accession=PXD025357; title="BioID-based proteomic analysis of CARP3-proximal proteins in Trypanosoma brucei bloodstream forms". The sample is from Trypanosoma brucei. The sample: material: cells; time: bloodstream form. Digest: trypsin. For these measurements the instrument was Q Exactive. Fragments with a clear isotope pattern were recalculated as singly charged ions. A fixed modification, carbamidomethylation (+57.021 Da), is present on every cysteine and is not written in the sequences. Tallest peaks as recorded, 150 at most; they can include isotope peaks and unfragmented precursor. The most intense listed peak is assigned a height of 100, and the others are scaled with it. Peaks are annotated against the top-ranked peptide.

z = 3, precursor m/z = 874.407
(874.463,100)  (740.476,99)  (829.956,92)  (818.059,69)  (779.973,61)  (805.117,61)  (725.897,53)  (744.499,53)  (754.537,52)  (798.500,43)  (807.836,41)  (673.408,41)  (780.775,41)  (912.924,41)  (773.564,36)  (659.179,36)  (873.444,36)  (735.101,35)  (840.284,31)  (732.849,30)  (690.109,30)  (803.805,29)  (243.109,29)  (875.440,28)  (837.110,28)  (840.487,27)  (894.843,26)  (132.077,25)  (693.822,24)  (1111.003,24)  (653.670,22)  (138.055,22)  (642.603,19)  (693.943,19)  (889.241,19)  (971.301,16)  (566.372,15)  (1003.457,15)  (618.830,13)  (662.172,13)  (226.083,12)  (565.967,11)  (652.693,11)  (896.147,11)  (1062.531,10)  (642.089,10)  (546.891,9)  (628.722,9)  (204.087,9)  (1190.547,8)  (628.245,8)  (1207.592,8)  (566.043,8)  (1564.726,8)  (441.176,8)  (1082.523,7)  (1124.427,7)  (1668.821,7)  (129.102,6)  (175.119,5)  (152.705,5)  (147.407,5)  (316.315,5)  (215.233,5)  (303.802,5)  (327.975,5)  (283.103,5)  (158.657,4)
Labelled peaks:
* 1207.592 = y11
* 1564.726 = y15
* 1003.457 = y21^2
* 1082.523 = y23^2 +GT
* 1111.003 = y24^2 +G
* 243.109 = b2 +NQ
* 129.102 = y1-H2O
* 1190.547 = y11-NH3
* 226.083 = b2-NH3
* 283.103 = b3-NH3
* 441.176 = b5-NH3
Candidates:
  NQGTGGTGGAANAAASQSGATKEQETEK: uncertain
Observed mass: 2620.199 Da